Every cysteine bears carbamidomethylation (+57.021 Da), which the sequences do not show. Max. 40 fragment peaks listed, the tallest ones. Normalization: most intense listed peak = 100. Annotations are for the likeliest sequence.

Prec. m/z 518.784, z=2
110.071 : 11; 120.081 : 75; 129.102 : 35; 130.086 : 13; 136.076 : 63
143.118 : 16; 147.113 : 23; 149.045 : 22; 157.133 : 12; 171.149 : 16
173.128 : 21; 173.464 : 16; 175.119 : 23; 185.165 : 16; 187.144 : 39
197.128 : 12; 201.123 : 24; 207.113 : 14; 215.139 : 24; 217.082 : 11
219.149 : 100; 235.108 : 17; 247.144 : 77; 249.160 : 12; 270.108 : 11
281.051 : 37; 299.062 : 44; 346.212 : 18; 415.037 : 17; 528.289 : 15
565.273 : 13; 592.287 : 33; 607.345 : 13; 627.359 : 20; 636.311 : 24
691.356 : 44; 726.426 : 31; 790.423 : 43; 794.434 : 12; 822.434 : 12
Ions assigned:
175.119 y1 +R
592.287 y5
691.356 y6 +V
790.423 y7 +V
247.144 b2 +VF
346.212 b3 +V
528.289 y5-CH4SO
627.359 y6-CH4SO
726.426 y7-CH4SO
219.149 a2
120.081 imm. F
Putative IDs:
1. VFVVNVM(ox)GR, probability 0.99
PTMs: oxidation on M7; Formula: C46H77N13O12S; Monoisotopic mass: 1035.5535 Da; Intensity explained: 44%; Cleavages seen: 4 of 8; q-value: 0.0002; Measured neutral mass: 1035.553 Da

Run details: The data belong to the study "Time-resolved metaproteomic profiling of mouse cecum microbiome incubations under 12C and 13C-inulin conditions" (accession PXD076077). The protease here was trypsin. The peptide ions were fragmented by HCD; the mass spectrometer was Orbitrap Fusion.